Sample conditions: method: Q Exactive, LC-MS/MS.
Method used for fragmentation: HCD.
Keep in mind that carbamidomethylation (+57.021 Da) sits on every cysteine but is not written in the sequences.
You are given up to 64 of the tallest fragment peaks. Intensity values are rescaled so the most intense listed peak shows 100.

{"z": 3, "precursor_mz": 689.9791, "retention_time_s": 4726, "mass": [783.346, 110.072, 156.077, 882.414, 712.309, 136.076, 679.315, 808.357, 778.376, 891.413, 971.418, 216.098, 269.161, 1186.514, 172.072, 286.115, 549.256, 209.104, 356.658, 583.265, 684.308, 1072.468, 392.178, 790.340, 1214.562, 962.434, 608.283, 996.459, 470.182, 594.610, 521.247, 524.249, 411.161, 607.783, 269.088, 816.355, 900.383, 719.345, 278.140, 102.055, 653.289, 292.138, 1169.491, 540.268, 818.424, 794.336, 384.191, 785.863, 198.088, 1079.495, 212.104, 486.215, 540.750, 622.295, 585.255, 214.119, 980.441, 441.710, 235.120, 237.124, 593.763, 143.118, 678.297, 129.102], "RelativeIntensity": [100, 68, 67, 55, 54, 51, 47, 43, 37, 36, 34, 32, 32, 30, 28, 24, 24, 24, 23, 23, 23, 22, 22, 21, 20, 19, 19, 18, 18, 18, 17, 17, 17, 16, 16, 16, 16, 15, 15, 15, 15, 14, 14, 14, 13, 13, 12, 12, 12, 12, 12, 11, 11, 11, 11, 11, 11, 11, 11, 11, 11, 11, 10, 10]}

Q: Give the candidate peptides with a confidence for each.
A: {"HAM[Oxidation]NLEAVNTYEGTHDIH": "secure"}

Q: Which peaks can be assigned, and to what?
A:
156.077 → y1 +H
269.161 → y2 +I
384.191 → y3 +D
521.247 → y4 +H
622.295 → y5 +T
679.315 → y6 +G
808.357 → y7 +E
971.418 → y8 +Y
486.215 → y8²⁺
1072.468 → y9 +T
1186.514 → y10 +N
593.763 → y10²⁺
209.104 → b2 +HA
470.182 → b4 +M[Oxidation]N
583.265 → b5 +L
292.138 → b5²⁺
712.309 → b6 +E
356.658 → b6²⁺
783.346 → b7 +A
392.178 → b7²⁺
882.414 → b8 +V
441.710 → b8²⁺
996.459 → b9 +N
549.256 → b10²⁺ +T
900.383 → b16²⁺
790.340 → y7-H2O
1169.491 → y10-NH3
719.345 → b7-CH4SO
1079.495 → b10-H2O
684.308 → parent-NH3³⁺
198.088 → NT-H2O internal
214.119 → VN internal
216.098 → NT internal
411.161 → GTHD internal
102.055 → E immonium
110.072 → H immonium
136.076 → Y immonium

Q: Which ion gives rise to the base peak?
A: m/z 783.346, ion b7, the first 7 residues (HAMNLEA), charge 1+.